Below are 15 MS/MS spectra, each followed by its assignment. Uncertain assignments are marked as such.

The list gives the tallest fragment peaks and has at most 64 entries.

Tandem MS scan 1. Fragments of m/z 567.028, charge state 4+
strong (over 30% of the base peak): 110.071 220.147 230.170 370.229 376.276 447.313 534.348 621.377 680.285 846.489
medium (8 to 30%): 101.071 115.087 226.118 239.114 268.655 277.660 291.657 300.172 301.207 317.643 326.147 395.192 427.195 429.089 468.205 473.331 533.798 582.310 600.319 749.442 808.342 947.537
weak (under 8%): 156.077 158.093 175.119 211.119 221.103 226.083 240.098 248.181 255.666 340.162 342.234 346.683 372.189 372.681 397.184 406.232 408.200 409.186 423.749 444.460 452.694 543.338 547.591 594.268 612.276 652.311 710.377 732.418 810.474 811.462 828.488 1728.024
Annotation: nothing assigned
Top hit: not identified

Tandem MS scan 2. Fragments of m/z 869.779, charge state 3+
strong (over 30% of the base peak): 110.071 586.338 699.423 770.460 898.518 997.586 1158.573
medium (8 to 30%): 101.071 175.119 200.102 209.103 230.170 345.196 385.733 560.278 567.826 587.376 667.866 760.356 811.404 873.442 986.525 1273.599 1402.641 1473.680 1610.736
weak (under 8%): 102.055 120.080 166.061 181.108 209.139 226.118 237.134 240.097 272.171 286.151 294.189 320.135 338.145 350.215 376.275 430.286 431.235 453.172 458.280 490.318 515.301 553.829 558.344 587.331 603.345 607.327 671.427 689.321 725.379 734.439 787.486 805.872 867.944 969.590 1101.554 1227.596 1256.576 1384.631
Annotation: nothing assigned
Top hit: unidentified

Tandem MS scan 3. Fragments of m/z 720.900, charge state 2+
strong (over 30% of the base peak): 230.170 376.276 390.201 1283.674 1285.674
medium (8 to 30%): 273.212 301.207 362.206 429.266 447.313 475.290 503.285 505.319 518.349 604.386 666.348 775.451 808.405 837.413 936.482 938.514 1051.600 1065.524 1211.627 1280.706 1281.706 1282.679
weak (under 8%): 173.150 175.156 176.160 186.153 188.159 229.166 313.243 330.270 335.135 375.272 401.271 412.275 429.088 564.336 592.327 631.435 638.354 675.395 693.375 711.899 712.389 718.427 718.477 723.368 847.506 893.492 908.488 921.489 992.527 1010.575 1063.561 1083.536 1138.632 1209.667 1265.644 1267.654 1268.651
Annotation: nothing assigned
Top hit: none found

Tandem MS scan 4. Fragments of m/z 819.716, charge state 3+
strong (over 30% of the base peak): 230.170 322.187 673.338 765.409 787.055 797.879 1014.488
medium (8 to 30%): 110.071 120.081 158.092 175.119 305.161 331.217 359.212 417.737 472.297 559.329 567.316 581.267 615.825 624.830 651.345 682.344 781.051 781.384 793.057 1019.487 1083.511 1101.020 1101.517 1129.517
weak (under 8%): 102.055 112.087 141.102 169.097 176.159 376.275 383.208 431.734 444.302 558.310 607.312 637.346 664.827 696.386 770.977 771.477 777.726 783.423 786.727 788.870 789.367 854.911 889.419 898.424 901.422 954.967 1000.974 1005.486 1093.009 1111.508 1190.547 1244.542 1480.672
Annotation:
y1+ 175.119
y2+ 322.187
y5+ 651.345
b1+ 359.212
b2+ 472.297
b3+ 559.329
b4+ 696.386
b5+ 783.423
b8++ 567.316
b9++ 624.830
y1-NH3+ 158.092
y2-NH3+ 305.161
b5-H2O+ 765.409
b5-H2O++ 383.208
b6-H2O++ 431.734
b8-H2O++ 558.310
b9-H2O++ 615.825
b10-NH3++ 673.338
a1+ 331.217
a2+ 444.302
p-H3PO4+++ 786.727
Imm-E 102.055
Imm-H 110.071
Imm-R-NH3 112.087
Imm-F 120.081
tag ion 230.170
p-H3PO4+++ 13C 787.055
Top hit: [TMT6plex]-ELSHSPPRDNS[Phospho]FESLEFR picked at isotope +1, probability 0.90
Chemical formula: C101[13C]4H160N28[15N]O37P; Calculated monoisotopic mass: 2455.1372 Da

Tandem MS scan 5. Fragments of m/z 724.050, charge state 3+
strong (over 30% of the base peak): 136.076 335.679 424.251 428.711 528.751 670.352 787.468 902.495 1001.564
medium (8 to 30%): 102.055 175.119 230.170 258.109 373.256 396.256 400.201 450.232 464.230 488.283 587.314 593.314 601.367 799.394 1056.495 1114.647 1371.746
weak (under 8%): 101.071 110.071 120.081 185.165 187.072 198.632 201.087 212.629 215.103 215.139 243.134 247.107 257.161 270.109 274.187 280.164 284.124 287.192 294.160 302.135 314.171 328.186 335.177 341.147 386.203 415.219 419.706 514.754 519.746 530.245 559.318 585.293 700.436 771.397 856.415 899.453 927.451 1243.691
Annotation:
y1+ 175.119
y11+ 1371.746
b4+ 670.352
b5+ 799.394
Imm-E 102.055
Imm-F 120.081
tag ion 230.170
Top hit: [TMT6plex]-VPDEERPPGRNEFSRR, probability 0.30

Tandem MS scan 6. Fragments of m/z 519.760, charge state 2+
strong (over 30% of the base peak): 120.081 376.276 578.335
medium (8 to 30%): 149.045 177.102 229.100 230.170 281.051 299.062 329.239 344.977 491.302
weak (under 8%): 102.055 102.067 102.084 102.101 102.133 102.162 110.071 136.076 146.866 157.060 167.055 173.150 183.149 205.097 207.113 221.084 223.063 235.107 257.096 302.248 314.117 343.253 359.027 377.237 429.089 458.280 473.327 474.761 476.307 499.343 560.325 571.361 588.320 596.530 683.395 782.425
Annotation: nothing assigned
Top hit: no peptide assigned

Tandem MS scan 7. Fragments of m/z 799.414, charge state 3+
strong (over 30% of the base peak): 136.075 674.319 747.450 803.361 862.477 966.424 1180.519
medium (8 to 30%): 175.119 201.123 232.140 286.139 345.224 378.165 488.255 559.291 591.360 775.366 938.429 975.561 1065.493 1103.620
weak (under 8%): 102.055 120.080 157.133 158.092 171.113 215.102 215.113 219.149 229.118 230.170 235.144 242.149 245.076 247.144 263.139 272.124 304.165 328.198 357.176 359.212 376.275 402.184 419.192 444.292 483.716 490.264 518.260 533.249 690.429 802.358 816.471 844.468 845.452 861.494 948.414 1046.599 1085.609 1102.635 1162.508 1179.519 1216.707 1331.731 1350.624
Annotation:
y1+ 175.119
y2+ 232.140
y3+ 345.224
y4+ 444.292
y5+ 591.360
y6+ 690.429
y7+ 747.450
y8+ 861.494
y11+ 1102.635
b1+ 359.212
b2+ 488.255
b3+ 559.291
b4+ 674.319
b5+ 803.361
b6+ 966.424
b7+ 1065.493
b8+ 1180.519
b10+ 1350.624
y1-NH3+ 158.092
y2-NH3+ 215.113
y3-NH3+ 328.198
y8-NH3+ 844.468
y11-NH3+ 1085.609
b6-H2O+ 948.414
b8-H2O+ 1162.508
a5+ 775.366
a6+ 938.429
int. IG 171.113
int. DI-CO 201.123
int. VD 215.102
int. VF-CO 219.149
int. DI 229.118
int. YV-CO 235.144
int. IGA 242.149
int. DE 245.076
int. VF 247.144
int. YV 263.139
int. DIG 286.139
int. GVF 304.165
int. DIGA 357.176
int. YVD 378.165
Imm-E 102.055
Imm-F 120.080
Imm-Y 136.075
tag ion 230.170
Top hit: [TMT6plex]-EEADEYVDIGALNGVFVLGR picked at isotope +1, probability 0.90
Chemical formula: C104[13C]4H168N25[15N]O35; Calculated monoisotopic mass: 2394.2270 Da

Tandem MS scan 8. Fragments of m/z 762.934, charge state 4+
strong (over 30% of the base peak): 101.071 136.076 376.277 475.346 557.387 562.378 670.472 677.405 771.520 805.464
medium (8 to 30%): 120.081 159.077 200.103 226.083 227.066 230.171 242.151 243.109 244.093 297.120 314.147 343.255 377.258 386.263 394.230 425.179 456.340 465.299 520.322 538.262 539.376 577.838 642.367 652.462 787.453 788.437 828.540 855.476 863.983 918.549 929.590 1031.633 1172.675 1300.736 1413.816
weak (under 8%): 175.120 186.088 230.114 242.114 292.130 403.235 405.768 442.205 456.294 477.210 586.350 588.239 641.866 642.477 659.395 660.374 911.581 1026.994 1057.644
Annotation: nothing assigned
Top hit: unidentified

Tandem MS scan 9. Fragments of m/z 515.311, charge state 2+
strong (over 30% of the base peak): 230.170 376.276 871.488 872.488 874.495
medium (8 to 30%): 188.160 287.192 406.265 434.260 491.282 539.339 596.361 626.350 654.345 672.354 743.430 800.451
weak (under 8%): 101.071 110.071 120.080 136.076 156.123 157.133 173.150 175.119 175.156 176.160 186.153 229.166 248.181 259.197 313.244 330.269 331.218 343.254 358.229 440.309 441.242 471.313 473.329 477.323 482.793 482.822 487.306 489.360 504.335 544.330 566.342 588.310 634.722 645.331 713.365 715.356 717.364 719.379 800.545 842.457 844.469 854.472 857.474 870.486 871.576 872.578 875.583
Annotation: nothing assigned
Top hit: no confident match

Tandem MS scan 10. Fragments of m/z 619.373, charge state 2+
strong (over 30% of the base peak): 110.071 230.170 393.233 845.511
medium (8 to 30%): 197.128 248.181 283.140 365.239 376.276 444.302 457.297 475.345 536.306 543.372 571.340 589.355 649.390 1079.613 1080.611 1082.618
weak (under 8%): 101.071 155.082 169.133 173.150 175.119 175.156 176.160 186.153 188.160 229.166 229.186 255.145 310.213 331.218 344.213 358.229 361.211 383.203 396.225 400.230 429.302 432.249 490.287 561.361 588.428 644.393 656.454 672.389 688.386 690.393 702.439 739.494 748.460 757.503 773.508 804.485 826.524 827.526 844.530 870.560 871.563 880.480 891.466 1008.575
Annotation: nothing assigned
Top hit: no reliable match

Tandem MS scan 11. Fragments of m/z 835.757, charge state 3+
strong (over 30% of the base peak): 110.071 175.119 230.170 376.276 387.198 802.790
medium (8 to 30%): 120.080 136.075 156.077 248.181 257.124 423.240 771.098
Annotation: nothing assigned
Top hit: no reliable match

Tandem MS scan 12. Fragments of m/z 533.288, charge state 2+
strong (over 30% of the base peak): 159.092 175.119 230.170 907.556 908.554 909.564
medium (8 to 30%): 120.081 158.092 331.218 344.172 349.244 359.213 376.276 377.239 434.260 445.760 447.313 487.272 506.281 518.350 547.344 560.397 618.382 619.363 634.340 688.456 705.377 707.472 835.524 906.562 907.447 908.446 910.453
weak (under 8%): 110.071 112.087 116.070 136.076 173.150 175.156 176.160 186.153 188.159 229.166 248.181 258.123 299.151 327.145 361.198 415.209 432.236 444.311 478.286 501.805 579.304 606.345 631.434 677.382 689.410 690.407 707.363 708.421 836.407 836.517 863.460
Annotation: nothing assigned
Top hit: unidentified

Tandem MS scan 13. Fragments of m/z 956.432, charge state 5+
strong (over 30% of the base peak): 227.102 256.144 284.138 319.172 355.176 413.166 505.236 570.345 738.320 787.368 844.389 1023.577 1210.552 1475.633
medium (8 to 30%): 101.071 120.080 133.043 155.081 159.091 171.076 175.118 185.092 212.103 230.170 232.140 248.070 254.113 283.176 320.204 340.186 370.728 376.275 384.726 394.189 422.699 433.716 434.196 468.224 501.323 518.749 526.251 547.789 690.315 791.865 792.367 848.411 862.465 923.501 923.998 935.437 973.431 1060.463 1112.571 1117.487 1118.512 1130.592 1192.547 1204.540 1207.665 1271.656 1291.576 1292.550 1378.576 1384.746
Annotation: nothing assigned
Top hit: not identified

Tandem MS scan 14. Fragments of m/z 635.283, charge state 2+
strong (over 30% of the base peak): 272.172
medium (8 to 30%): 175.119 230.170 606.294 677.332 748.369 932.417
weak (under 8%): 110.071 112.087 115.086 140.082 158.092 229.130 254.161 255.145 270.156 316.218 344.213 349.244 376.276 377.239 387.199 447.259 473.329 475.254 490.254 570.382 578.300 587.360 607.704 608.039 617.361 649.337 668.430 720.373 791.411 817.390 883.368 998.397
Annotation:
y1+ 175.119
y2+ 272.172
b4+ 817.390
b5+ 998.397
y1-NH3+ 158.092
y2-H2O+ 254.161
y2-NH3+ 255.145
Imm-R-NH3 112.087
tag ion 230.170
Top hit: [TMT6plex]-TSY[Phospho]RT[Phospho]PR, probability 0.15; [TMT6plex]-TS[Phospho]YRT[Phospho]PR, probability 0.10; [TMT6plex]-T[Phospho]SYRT[Phospho]PR, probability 0.05

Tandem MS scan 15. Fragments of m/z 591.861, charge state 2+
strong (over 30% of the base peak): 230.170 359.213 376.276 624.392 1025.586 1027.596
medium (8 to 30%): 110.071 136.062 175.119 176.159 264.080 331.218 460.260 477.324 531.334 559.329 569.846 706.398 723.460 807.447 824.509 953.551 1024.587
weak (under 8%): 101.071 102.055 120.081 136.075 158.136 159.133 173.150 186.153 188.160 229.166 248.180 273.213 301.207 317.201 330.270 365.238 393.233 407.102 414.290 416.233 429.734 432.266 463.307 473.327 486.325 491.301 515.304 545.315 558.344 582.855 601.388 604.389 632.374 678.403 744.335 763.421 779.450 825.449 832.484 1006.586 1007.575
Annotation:
y1+ 376.276
y2+ 463.307
b1+ 331.218
b2+ 432.266
b3+ 531.334
tag ion 230.170
Top hit: [TMT6plex]-TTVTSSK[TMT6plex] picked at isotope +1, probability 0.80

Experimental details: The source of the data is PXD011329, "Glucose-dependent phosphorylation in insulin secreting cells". The sample comes from Rattus norvegicus. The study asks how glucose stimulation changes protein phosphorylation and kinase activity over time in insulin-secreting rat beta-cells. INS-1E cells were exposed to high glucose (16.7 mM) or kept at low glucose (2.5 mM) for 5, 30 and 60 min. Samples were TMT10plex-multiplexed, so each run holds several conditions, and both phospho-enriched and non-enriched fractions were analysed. Protease: trypsin. Source instrument: LTQ Orbitrap Elite.